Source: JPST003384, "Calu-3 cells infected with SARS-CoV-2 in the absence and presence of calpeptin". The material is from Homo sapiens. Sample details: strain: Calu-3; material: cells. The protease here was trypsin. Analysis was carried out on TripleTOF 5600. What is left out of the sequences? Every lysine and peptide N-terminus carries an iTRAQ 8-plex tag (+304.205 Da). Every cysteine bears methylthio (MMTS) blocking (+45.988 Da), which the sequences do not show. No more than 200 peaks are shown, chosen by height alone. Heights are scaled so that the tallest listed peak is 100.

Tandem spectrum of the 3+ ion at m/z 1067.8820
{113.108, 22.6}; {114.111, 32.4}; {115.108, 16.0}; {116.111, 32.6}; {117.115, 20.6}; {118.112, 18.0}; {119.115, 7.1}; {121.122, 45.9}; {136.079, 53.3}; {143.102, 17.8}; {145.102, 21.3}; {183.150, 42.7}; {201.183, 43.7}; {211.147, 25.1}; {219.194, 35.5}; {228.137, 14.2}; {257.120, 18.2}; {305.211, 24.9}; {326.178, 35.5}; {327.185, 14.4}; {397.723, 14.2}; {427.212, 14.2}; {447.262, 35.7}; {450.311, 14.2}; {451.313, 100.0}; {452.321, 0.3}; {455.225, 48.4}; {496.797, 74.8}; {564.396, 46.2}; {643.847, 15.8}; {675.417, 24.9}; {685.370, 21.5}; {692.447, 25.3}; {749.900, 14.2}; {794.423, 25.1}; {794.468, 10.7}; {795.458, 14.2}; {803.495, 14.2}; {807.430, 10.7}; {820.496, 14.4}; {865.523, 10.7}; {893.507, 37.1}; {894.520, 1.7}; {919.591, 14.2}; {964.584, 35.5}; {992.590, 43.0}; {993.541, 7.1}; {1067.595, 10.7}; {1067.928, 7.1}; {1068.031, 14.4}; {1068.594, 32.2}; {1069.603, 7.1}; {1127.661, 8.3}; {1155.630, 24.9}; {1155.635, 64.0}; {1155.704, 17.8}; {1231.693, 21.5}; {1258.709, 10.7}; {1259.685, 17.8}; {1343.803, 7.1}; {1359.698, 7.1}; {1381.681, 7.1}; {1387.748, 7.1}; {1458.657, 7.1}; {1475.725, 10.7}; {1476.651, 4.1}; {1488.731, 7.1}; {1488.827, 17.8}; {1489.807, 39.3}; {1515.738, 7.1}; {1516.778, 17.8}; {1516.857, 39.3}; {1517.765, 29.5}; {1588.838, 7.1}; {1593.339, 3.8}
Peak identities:
451.313  y1 +K
564.396  y2 +L
919.591  y5 +VQQ
1475.725  y9
397.723  b4^2
893.507  b5 +V
447.262  b5^2
992.590  b6 +V
496.797  b6^2
1155.635  b7 +Y
643.847  b8^2 +M
1387.748  b9 +T
1516.778  b10 +E
807.430  b11^2 +P
803.495  y4-NH3
685.370  b9-H2O^2
749.900  b10-H2O^2
865.523  a5
964.584  a6
136.079  imm Y
305.211  whole tag
113.108  reporter ion
114.111  reporter ion
115.108  reporter ion
116.111  reporter ion
117.115  reporter ion
118.112  reporter ion
119.115  reporter ion
121.122  reporter ion
Suggested sequence: RGFEVVYMTEPIDEYCVQQLK
Probability correct: 0.99
Error: +2.2 ppm | Backbone bonds with an ion: 12 of 20 | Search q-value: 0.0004 | Source protein: Heat shock protein HSP 90-beta (HSP90AB1, P08238)